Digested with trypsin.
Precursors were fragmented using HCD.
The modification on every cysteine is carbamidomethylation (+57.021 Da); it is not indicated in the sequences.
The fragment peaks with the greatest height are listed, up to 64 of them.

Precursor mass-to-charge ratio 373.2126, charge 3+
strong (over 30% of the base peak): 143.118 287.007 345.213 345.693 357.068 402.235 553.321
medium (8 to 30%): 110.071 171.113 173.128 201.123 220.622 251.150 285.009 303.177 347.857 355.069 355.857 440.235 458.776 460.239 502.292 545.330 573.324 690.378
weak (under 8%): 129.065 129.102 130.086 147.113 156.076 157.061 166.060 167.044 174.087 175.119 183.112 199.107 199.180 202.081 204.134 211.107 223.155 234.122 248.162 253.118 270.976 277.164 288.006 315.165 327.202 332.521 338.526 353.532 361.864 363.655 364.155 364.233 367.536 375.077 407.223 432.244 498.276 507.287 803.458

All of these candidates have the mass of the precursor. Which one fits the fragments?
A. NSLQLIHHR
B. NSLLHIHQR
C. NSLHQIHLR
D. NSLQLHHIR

B

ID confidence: confident, 99%
Fragment assignments: 110.071 imm. H; 174.087 a2; 175.119 y1; 202.081 b2; 220.622 y3 2+; 277.164 y4 2+; 303.177 y2; 315.165 b3; 345.693 y5 2+; 364.233 int. LLH; 367.536 parent-NH3 3+; 402.235 y6 2+; 440.235 y3; 458.776 y7 2+; 502.292 y8 2+; 553.321 y4; 690.378 y5; 803.458 y6